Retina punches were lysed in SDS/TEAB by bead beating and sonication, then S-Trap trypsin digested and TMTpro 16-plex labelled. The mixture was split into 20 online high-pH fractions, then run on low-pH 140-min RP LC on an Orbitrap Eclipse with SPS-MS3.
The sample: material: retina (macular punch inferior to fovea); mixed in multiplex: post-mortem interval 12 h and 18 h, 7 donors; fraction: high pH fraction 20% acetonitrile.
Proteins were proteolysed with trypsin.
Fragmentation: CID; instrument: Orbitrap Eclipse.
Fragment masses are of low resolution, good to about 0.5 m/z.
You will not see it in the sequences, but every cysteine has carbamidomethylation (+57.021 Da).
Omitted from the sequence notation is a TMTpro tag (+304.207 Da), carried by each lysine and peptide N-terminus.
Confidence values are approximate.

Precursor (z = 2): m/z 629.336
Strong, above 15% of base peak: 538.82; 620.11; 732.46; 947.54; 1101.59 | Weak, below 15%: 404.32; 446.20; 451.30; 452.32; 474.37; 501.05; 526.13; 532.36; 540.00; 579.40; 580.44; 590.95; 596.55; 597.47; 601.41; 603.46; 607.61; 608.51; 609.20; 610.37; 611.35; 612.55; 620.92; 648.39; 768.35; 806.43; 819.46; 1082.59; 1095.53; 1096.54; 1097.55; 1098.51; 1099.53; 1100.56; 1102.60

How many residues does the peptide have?
Length: 8 residues.

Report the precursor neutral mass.
1256.657 Da, calculated as (m/z − 1.00728) × 2.

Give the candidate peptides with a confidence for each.
VQVTSQEY
Probability: 0.99
Next best: n/a

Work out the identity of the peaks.
404.32,b(1)
526.13,y(4)
532.36,b(2)
603.46,a(3)
609.20,y(5)-18
620.11,precursor-18^2+
732.46,b(4)
819.46,b(5)
947.54,b(6)

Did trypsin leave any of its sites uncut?
The peptide contains none.

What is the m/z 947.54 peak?
The peak at m/z 947.54 is the ion b(6), which here means the first 6 residues (VQVTSQ), charge 1+.

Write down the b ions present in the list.
b1, b2, b4, b5 and b6.

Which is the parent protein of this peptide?
Contactin-1 (CNTN1, Q12860), residues 857 to 864.